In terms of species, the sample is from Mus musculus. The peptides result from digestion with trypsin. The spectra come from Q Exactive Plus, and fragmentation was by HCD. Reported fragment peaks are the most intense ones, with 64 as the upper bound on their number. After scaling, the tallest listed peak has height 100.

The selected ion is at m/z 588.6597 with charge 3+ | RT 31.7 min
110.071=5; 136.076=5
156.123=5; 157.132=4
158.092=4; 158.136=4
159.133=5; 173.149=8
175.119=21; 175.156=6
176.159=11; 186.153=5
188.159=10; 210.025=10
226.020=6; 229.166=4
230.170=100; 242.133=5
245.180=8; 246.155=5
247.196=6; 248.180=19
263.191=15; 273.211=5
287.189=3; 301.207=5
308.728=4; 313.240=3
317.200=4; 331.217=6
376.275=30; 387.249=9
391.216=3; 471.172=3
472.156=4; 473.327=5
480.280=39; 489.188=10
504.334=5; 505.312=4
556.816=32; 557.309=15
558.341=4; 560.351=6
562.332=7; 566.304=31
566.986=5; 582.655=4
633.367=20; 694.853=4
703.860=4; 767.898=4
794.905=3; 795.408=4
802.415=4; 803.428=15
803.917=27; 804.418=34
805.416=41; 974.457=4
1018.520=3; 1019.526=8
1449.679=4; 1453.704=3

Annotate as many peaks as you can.
230.170 = cleaved tag, 287.189 = b1, 376.275 = y1, 387.249 = b3^2, 480.280 = b5^2, 505.312 = y2, 557.309 = b7-H2O^2, 558.341 = internal-K[TMT6plex]EA, 562.332 = y3, 566.304 = b7^2, 582.655 = p-H2O^3, 633.367 = y4, 694.853 = b10^2, 805.416 = y6, 974.457 = y8-NH3

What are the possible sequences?
[TMT6plex]-GK[TMT6plex]EAN[Deamidated]GDAGEK[TMT6plex]
Conf.: confident

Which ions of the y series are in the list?
y1, y2, y3, y4 and y6.

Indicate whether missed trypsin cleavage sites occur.
It contains 1, located after K2.

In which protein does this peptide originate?
Nucleolar RNA helicase 2 (Ddx21, Q9JIK5), residues 133 to 143.